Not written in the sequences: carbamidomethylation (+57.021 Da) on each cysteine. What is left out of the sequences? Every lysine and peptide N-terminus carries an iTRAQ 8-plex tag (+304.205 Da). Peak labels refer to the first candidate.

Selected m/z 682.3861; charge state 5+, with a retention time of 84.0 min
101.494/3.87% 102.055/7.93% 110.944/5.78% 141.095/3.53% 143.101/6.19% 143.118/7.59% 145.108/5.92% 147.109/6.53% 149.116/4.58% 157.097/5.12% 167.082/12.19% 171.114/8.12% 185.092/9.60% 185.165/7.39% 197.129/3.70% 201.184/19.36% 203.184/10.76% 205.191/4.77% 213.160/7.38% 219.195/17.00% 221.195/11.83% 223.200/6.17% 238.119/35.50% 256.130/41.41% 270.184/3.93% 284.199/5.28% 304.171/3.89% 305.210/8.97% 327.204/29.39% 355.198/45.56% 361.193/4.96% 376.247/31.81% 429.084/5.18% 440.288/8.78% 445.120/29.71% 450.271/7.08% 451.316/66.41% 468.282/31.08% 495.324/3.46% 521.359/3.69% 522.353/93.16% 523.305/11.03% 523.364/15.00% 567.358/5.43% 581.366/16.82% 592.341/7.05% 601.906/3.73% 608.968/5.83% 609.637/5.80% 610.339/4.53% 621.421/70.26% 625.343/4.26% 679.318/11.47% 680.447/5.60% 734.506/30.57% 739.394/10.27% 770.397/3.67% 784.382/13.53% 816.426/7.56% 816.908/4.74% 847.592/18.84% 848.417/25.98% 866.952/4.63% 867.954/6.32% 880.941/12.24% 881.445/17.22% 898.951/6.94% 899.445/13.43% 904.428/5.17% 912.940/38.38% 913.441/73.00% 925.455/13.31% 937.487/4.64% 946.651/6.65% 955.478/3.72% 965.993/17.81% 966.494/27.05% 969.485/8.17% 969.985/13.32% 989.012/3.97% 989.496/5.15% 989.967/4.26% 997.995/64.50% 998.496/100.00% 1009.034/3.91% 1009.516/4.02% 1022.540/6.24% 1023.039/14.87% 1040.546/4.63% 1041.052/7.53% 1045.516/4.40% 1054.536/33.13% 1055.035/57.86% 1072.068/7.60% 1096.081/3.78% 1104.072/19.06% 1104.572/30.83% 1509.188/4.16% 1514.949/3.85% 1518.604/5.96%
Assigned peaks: y1 (451.32), y2 (522.35), y3 (621.42), y4 (734.51), y5 (847.59), y6 (946.65), b1 (376.25), b2 (523.31), b3 (610.34), b4 (739.39), b6 (925.46), b9²⁺ (679.32), b11²⁺ (784.38), b12²⁺ (848.42), b13²⁺ (912.94), b14²⁺ (969.49), b15²⁺ (998.00), b16²⁺ (1054.54), b17²⁺ (1104.07), b3-H2O (592.34), b13-NH3²⁺ (904.43), b15-NH3²⁺ (989.50), b16-H2O²⁺ (1045.52), a2 (495.32), internal PSA-H2O (238.12), internal PSA (256.13), internal GLV (270.18), internal LGL (284.20), internal VPSA (355.20), internal PSAVL (468.28), internal PSAVLI (581.37), Imm-E (102.06), intact tag (305.21), y2 iso1 (523.36), b13²⁺ iso1 (913.44), b14²⁺ iso1 (969.99), b15²⁺ iso1 (998.50), b16²⁺ iso1 (1055.04), b17²⁺ iso1 (1104.57)
Call: AFSEADM(+15.99)ERPLQELGLVPSAVLIVAK
Confidence in the match: 0.99
Mods: oxidation on M7 | Molecular formula: C139[13C]14H255N37[15N]2O45S | Backbone bonds with an ion: 19 of 25 | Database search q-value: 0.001 | Precursor neutral mass: 3406.894 Da | Order not shown by the fragments: A5-D6, M7-R9, P10-L11, P18-A20

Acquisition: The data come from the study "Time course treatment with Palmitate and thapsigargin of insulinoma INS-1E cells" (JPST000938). This one is from Rattus rattus. Experimental condition: material: INS-1E insulinoma cells; strain: INS-1E. Proteolysis: trypsin. Spectra were acquired by HCD fragmentation; the instrument was LTQ Orbitrap Velos.